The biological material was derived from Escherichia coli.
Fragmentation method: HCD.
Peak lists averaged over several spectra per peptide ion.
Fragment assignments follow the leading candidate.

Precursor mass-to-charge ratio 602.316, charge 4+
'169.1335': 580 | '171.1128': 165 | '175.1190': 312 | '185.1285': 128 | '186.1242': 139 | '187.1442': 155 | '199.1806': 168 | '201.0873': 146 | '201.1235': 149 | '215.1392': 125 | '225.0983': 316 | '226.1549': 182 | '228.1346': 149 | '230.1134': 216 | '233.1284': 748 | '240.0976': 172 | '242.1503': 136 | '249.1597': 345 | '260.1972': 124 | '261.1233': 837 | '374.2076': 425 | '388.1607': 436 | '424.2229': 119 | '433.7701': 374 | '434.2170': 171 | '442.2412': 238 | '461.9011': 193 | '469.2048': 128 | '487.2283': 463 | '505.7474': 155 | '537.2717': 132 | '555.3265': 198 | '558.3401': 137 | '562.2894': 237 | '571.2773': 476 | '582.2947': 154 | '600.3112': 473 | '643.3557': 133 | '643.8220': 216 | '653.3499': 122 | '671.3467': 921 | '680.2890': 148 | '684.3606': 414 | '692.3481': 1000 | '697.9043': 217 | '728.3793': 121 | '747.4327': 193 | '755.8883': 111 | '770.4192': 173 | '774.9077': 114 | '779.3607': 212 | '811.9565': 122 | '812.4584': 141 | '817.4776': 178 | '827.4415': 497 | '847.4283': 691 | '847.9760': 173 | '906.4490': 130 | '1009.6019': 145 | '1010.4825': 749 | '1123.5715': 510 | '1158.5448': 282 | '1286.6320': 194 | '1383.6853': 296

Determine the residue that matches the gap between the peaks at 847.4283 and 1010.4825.
The gap equals 163.0542 and corresponds to tyrosine (Y), which has a residue mass of 163.0633.

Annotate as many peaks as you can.
171.1128 = AV internal, 175.1190 = y1, 185.1285 = LA internal, 225.0983 = b2, 228.1346 = AVG internal, 233.1284 = PY-CO internal, 261.1233 = PY internal, 374.2076 = PYL internal, 388.1607 = b3, 434.2170 = y3, 461.9011 = y10+++, 487.2283 = b4, 505.7474 = y7++, 537.2717 = PYLY internal, 562.2894 = y8++, 571.2773 = y4, 600.3112 = b5, 643.3557 = a6, 643.8220 = y9++, 671.3467 = b6, 684.3606 = y5, 692.3481 = y10++, 770.4192 = b7, 827.4415 = b8, 847.4283 = y6, 1010.4825 = y7, 1123.5715 = y8, 1286.6320 = y9, 1383.6853 = y10

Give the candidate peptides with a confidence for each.
SHYVLAVGPVPYLYYLHQMR
Confidence: confident

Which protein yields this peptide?
Sensor protein RstB (rstB, P18392), residues 116 to 135.